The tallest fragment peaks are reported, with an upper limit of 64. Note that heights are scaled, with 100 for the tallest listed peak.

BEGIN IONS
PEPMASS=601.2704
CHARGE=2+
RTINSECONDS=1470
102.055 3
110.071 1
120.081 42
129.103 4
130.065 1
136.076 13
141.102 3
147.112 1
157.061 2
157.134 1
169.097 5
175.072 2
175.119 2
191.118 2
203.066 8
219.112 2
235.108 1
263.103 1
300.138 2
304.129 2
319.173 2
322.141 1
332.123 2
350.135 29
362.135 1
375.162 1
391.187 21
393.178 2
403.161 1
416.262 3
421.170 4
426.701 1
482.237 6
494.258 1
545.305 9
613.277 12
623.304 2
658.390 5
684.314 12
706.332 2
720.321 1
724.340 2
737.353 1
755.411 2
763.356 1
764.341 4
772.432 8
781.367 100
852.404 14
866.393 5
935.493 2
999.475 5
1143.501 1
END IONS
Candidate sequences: {"SDFAPAMYSRG": "99%"}
Chemical formula: C52H76N14O17S
Calculated mass: 1200.5234 Da
Precursor mass error: +2.4 ppm
Protein's organism: Cellulophaga lytica
Observed mass: 1200.526 Da
Residues whose order the peaks leave open: S1-D2, S9-G11
Identified fragments:
F immonium: 120.081
Y immonium: 136.076
internal-AP-CO: 141.102
internal-AP: 169.097
a2: 175.072
internal-FA-CO: 191.118
b2: 203.066
internal-FA: 219.112
internal-DF-CO: 235.108
internal-DF: 263.103
internal-PAM: 300.138
y3: 319.173
a3: 322.141
b3-H2O: 332.123
b3: 350.135
y7 2+: 391.187
a4: 393.178
b4-H2O: 403.161
b4: 421.170
y4: 482.237
y5: 613.277
y6: 684.314
internal-PAMYSR: 706.332
y7-H2O: 763.356
y7-NH3: 764.341
y7: 781.367
y8: 852.404
y9: 999.475

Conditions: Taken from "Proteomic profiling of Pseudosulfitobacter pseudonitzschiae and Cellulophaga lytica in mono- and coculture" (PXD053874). Species listed for the study: Cellulophaga lytica and Pseudosulfitobacter pseudonitzschiae. Protein digestion was performed with trypsin. Data were collected with HCD fragmentation on Orbitrap Exploris 480.